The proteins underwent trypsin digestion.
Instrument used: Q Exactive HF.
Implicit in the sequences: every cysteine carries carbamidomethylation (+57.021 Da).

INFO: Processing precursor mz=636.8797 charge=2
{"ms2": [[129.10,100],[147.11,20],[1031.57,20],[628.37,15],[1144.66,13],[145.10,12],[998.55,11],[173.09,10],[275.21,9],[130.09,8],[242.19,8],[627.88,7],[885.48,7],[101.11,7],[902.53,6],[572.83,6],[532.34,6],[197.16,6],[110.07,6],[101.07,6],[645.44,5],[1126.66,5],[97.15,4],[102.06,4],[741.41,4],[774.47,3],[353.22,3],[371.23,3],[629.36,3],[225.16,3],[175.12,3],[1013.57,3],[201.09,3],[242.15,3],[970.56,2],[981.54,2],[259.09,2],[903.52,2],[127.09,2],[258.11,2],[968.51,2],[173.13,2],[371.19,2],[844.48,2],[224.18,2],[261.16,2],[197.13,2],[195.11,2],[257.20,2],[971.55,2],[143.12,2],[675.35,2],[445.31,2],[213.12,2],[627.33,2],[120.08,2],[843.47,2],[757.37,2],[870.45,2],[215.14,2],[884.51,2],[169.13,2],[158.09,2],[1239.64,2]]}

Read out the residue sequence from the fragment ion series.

The precursor ion (m/z 636.8797, charge 2+) has a neutral mass of 1271.745 Da.

Starting from water plus a proton (19.018), the y series reads from the C-terminus:
y1 147.11: +128.09 = K
y2 275.21: +128.10 = K
y4 445.31: +170.10 = possibly A + V, or G + L/I (order not shown)
y5 532.34: +87.03 = S
y6 645.44: +113.10 = L/I
y7 774.47: +129.03 = E
y8 902.53: +128.06 = Q
y9 1031.57: +129.04 = E
y10 1144.66: +113.09 = L/I
From the last y ion up to MH+: 128.09 = K

The b series goes from the N-terminus, and its starting value is a proton (1.007):
b2 242.19: +241.18 = possibly K + L/I (order not shown)
b3 371.23: +129.04 = E
b? 741.41: +370.18 = a gap of unknown composition
b? 885.48: +144.07 = possibly G + S (order not shown)
b? 998.55: +113.07 = L/I
b? 1126.66: +128.11 = K
Gap between the last b ion and the whole peptide (MH+, less water): 128.08 = K

b 885.48 plus y 445.31 differs from the neutral mass plus two protons by 57.03 = G

Record: peptide KLEQEISGLKK, matched; mass 1271.745 Da, calculated. The ladders do not distinguish L from I.

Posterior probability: 99%
Explained peaks: 101.07 [imm(Q)]; 101.11 [a1]; 102.06 [imm(E)]; 129.10 [y1-H2O]; 130.09 [y1-NH3]; 147.11 [y1]; 224.18 [b2-H2O]; 225.16 [b2-NH3]; 242.19 [b2]; 257.20 [y2-H2O]; 258.11 [int EQ]; 275.21 [y2]; 353.22 [b3-H2O]; 371.23 [b3]; 445.31 [y4]; 532.34 [y5]; 572.83 [y10++]; 627.88 [parent-H2O++]; 628.37 [parent-NH3++]; 645.44 [y6]; 741.41 [b6]; 774.47 [y7]; 884.51 [y8-H2O]; 885.48 [b8]; 902.53 [y8]; 970.56 [a9]; 998.55 [b9]; 1013.57 [y9-H2O]; 1031.57 [y9]; 1126.66 [b10]; 1144.66 [y10]